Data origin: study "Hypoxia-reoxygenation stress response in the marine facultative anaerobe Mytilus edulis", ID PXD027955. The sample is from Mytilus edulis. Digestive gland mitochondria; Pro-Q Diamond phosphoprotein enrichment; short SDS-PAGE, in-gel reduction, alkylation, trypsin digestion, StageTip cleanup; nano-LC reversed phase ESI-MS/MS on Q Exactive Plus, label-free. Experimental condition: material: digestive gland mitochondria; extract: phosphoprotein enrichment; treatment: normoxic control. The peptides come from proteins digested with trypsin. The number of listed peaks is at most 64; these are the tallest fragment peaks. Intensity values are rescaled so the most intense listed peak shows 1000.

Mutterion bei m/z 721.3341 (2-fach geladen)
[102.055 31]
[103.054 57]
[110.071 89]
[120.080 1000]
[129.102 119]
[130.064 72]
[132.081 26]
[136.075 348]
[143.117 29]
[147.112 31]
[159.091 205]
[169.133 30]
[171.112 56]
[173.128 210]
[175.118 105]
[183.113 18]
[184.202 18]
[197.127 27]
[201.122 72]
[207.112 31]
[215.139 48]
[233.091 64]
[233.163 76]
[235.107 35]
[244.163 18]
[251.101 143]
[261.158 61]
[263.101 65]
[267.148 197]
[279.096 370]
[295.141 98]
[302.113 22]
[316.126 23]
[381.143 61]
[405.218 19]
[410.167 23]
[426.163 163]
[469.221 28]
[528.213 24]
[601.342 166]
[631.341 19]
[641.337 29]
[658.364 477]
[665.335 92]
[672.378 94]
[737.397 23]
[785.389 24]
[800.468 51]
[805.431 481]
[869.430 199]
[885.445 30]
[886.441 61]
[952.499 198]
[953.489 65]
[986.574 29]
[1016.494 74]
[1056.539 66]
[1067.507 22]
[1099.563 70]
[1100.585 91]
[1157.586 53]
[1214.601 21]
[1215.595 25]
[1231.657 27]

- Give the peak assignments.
  y1 at 175.118 | y3 at 469.221 | y5 at 665.335 | y7 at 869.430 | y8 at 1016.494 | b2 at 279.096 | b3 at 426.163 | y5-64 at 601.342 | y6-64 at 658.364 | y7-64 at 805.431 | y8-64 at 952.499 | y9-64 at 1099.563 | a2 at 251.101 | int(DFF) at 410.167 | immonium F at 120.080 | immonium Y at 136.075

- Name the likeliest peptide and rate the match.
  YDFFFGPVFM[Oxidation]R, very high, 99%